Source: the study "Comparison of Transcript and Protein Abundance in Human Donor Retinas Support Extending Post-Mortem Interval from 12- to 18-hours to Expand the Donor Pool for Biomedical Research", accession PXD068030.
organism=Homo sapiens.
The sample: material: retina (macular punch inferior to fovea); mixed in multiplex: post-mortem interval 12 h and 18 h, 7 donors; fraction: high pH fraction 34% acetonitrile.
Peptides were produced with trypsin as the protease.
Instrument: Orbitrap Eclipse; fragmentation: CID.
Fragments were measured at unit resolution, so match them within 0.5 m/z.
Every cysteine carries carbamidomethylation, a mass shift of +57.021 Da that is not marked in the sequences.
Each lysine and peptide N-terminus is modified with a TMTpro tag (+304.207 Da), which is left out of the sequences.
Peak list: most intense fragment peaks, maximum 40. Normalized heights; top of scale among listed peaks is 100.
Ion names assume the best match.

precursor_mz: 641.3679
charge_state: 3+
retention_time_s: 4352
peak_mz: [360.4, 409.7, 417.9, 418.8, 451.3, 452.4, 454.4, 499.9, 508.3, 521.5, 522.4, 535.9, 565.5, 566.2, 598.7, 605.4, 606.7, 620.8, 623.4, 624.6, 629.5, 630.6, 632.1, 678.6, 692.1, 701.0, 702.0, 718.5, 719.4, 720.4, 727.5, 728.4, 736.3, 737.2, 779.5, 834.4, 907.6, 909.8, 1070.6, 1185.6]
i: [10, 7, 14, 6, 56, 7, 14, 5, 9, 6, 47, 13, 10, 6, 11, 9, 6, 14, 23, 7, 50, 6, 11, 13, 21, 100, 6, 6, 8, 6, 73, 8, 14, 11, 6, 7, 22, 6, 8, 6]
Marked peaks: {"y1": 451.3, "y2": 522.4, "y3": 623.4, "y6(2+)": 508.3, "b2": 565.5, "b3": 678.6, "b4": 779.5, "b6": 907.6, "b6(2+)": 454.4, "b7": 1070.6, "b7(2+)": 535.9, "b8": 1185.6, "b10(2+)": 701.0, "y3-H2O": 605.4, "y4-H2O": 719.4, "y5-H2O": 834.4, "b10-H2O(2+)": 692.1, "b11-H2O(2+)": 727.5, "b11(2+) or y11(2+)": 736.3, "y3 13C": 624.6}
Plausible peptides:
1. FLLTGAYDNTAK 0.99
Precursor error: +0.7 ppm; Share of listed intensity explained: 70%; Bonds covered: 9 of 11; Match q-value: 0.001; Species: Homo sapiens